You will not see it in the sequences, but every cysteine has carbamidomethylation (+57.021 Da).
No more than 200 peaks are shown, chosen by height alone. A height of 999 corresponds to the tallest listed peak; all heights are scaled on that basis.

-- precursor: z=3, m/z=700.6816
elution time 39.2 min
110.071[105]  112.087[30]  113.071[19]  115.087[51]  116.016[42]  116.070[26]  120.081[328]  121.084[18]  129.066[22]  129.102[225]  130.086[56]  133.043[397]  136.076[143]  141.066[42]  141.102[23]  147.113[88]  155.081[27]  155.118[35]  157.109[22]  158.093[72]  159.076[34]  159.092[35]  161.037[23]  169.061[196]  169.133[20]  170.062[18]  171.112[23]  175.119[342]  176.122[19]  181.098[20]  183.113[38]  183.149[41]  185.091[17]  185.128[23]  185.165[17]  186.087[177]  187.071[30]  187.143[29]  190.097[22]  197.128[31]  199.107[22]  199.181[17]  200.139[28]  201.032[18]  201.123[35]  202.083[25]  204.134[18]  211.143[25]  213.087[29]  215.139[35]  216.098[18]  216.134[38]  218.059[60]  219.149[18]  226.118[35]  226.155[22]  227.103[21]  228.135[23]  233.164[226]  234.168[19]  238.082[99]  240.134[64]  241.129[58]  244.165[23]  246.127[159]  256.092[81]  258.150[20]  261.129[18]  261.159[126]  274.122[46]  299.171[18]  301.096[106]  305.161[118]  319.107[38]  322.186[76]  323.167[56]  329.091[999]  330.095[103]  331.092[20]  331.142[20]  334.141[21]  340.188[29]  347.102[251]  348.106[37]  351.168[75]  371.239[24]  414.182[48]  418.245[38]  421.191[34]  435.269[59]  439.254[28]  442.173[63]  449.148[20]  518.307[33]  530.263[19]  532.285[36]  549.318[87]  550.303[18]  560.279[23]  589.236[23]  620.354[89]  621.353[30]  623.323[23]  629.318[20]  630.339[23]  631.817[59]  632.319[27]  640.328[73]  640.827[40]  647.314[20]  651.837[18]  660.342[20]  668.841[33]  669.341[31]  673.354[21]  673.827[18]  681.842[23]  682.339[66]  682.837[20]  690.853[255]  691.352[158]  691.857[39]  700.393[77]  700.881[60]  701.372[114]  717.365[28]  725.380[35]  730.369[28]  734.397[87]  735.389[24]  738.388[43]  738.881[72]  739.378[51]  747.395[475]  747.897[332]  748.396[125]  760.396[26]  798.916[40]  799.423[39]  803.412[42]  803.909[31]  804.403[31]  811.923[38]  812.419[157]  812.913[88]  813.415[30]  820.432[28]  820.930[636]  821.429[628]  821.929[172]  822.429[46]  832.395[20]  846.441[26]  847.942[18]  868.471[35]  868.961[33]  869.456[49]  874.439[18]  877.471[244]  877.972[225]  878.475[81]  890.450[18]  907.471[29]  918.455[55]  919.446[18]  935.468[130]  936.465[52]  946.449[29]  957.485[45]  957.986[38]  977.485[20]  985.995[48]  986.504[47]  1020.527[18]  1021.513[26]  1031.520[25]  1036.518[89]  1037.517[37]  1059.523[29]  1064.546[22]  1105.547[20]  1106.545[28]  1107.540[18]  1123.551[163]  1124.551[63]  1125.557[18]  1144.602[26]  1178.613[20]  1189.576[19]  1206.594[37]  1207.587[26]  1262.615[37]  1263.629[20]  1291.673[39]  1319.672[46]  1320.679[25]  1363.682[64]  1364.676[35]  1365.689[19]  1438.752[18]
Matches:
- EGCLFITRSTNSNANLFR, confident, 99%
Precursor mass error: +0.5 ppm
Share of listed intensity explained: 72%
Cleavages seen: 16 of 17
Neutral mass: 2099.023 Da
Order not fixed by the main ion series: N11-S12
Peak labels: 112.087 (imm. R-NH3), 120.081 (imm. F), 121.084 (imm. F isotope), 133.043 (imm. C(cam)), 157.109 (y_1-H2O), 158.093 (y_1-NH3), 159.076 (a_2), 169.061 (b_2-H2O), 170.062 (b_2-H2O isotope), 175.119 (y_1), 176.122 (y_1 isotope), 186.087 (int(NA)), 187.071 (b_2), 187.143 (int(IT-CO)), 197.128 (int(IT-H2O)), 200.139 (int(NL-CO)), 202.083 (int(NS)), 215.139 (int(IT)), 216.098 (int(TN)), 218.059 (int(GC)), 228.135 (int(NL)), 233.164 (int(LF-CO)), 234.168 (int(LF-CO) isotope), 246.127 (int(CL-CO)), 261.159 (int(LF)), 274.122 (int(CL)), 299.171 (int(ANL)), 305.161 (y_2-NH3), 319.107 (a_3), 322.186 (y_2), 329.091 (b_3-H2O), 330.095 (b_3-H2O isotope), 331.142 (int(GCL)), 347.102 (b_3), 348.106 (b_3 isotope), 371.239 (int(ITR)), 418.245 (y_3-NH3), 421.191 (int(CLF)), 435.269 (y_3), 442.173 (b_4-H2O), 518.307 (int(FITR)), 532.285 (y_4-NH3), 549.318 (y_4), 620.354 (y_5), 621.353 (y_5 isotope), 631.817 (y_11-NH3++), 632.319 (y_11-NH3++ isotope), 640.328 (y_11++), 640.827 (y_11++ isotope), 681.842 (y_12-H2O++), 682.339 (y_12-NH3++), 682.837 (y_12-NH3++ isotope), 690.853 (y_12++), 691.352 (y_12++ isotope), 691.857 (y_12++ 2nd isotope), 717.365 (y_6-NH3), 734.397 (y_6), 738.388 (y_13-H2O++), 738.881 (y_13-NH3++), 739.378 (y_13-NH3++ isotope), 747.395 (y_13++), 747.897 (y_13++ isotope), 748.396 (y_13++ 2nd isotope), 803.412 (y_7-H2O), 811.923 (y_14-H2O++), 812.419 (y_14-NH3++), 820.930 (y_14++), 821.429 (y_14++ isotope), 821.929 (y_14++ 2nd isotope), 822.429 (y_14++ 3rd isotope), 868.471 (y_15-H2O++), 868.961 (y_15-NH3++), 869.456 (y_15-NH3++ isotope), 877.471 (y_15++), 877.972 (y_15++ isotope), 878.475 (y_15++ 2nd isotope), 935.468 (y_8), 936.465 (y_8 isotope), 957.485 (y_16++), 957.986 (y_16++ isotope), 977.485 (b_8), 985.995 (y_17++), 986.504 (y_17++ isotope), 1036.518 (y_9), 1037.517 (y_9 isotope), 1105.547 (y_10-H2O), 1123.551 (y_10), 1124.551 (y_10 isotope), 1125.557 (y_10 2nd isotope), 1262.615 (y_11-NH3), 1263.629 (y_11-NH3 isotope), 1363.682 (y_12-NH3), 1364.676 (y_12-NH3 isotope), 1365.689 (y_12-NH3 2nd isotope)

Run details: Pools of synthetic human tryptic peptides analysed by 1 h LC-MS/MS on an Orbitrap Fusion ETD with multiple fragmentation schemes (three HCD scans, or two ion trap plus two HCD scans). Experimental condition: run type: standard. Spectra were acquired by HCD fragmentation. These are synthetic peptides, not a digest.